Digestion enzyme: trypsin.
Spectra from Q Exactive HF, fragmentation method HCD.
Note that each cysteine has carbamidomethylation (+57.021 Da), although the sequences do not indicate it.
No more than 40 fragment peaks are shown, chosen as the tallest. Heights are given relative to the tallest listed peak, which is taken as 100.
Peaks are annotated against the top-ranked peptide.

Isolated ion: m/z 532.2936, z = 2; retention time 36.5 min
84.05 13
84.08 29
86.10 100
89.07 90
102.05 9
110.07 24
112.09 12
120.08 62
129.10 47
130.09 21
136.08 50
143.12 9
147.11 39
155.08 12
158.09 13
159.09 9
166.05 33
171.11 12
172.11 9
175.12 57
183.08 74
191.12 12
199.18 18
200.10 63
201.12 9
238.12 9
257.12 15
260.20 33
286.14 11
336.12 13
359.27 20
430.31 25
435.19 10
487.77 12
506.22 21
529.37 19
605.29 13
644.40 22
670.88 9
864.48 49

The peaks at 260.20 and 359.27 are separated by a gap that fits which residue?
A difference of 99.07 is observed; it matches valine (V), residue mass 99.07.

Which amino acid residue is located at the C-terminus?
Lysine [K].

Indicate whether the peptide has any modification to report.
Negative.

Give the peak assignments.
  86.10 immonium L/I
  183.08 b2-NH3+
  200.10 b2+
  136.08 immonium Y
  864.48 y8+
  129.10 y1-H2O+
  147.11 y1+
  260.20 y2+
  84.08 immonium K-NH3
  430.31 y4+
  644.40 y6+
  130.09 y1-NH3+
  359.27 y3+
  529.37 y5+
  257.12 b3+
  336.12 GYD internal
  84.05 immonium Q-NH3
  487.77 y9-H2O++
  171.11 VA internal
  286.14 DVA internal
  435.19 GYDV internal
  143.12 VA-CO internal
  172.11 a2+

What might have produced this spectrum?
#1 AQGYDVAVLK - 99%

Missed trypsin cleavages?
None.

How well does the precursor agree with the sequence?
The calculated value is m/z 532.2928, and the resulting error is +1.6 ppm.

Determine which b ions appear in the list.
b2 and b3.

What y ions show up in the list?
y1, y2, y3, y4, y5, y6 and y8.